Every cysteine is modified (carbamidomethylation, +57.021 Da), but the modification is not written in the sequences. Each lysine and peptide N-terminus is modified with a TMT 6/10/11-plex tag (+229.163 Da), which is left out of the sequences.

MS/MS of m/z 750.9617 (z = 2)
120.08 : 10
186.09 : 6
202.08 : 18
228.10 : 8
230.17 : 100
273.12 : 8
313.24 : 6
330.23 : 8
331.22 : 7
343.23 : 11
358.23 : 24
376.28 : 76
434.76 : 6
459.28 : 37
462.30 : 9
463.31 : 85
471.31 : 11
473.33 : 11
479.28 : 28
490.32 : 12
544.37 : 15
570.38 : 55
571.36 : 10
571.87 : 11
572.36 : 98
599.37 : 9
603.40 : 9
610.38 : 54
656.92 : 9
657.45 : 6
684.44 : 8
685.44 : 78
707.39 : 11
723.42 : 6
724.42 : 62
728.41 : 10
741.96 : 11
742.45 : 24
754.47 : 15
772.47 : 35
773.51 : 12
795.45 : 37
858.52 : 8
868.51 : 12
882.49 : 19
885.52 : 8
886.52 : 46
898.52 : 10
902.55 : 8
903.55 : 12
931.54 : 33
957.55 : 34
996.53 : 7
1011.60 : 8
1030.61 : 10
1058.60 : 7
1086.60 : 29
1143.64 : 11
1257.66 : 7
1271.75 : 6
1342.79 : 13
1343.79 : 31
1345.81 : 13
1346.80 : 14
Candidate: QIQEGLINK [firm]
Modifications: only the fixed ones; Chemical formula: C61[13C]8H119N15[15N]2O19; Calculated mass: 1499.9077 Da; Precursor error: +0.7 ppm; Matched intensity: 25%; Backbone bonds with an ion: 7 of 8; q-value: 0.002; Stretches of unproven order: G5-L6
Matched peaks:
120.08 : 10 "?"
186.09 : 6 "?"
202.08 : 18 "?"
228.10 : 8 "?"
230.17 : 100 "whole tag"
273.12 : 8 "?"
313.24 : 6 "?"
330.23 : 8 "a1"
331.22 : 7 "?"
343.23 : 11 "?"
358.23 : 24 "b1"
376.28 : 76 "y1"
434.76 : 6 "?"
459.28 : 37 "?"
462.30 : 9 "?"
463.31 : 85 "?"
471.31 : 11 "b2"
473.33 : 11 "?"
479.28 : 28 "?"
490.32 : 12 "y2"
544.37 : 15 "?"
570.38 : 55 "?"
571.36 : 10 "?"
571.87 : 11 "?"
572.36 : 98 "?"
599.37 : 9 "b3"
603.40 : 9 "y3"
610.38 : 54 "?"
656.92 : 9 "?"
657.45 : 6 "?"
684.44 : 8 "?"
685.44 : 78 "?"
707.39 : 11 "?"
723.42 : 6 "?"
724.42 : 62 "?"
728.41 : 10 "b4"
741.96 : 11 "prec-H2O²⁺"
742.45 : 24 "prec-NH3²⁺"
754.47 : 15 "?"
772.47 : 35 "?"
773.51 : 12 "y5"
795.45 : 37 "?"
858.52 : 8 "?"
868.51 : 12 "?"
882.49 : 19 "?"
885.52 : 8 "y6-NH3"
886.52 : 46 "?"
898.52 : 10 "b6"
902.55 : 8 "y6"
903.55 : 12 "?"
931.54 : 33 "?"
957.55 : 34 "?"
996.53 : 7 "?"
1011.60 : 8 "b7"
1030.61 : 10 "y7"
1058.60 : 7 "?"
1086.60 : 29 "?"
1143.64 : 11 "?"
1257.66 : 7 "?"
1271.75 : 6 "?"
1342.79 : 13 "?"
1343.79 : 31 "?"
1345.81 : 13 "?"
1346.80 : 14 "?"

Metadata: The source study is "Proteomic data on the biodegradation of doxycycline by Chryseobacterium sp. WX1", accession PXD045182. This sample is of Chryseobacterium sp. P567 origin. Conditions of this sample: strain: WX1; material: cells; time: 24 h; medium: doxycycline degradation medium. Enzyme used for proteolysis: trypsin. Instrument: Orbitrap Exploris 480 (fragmentation by HCD).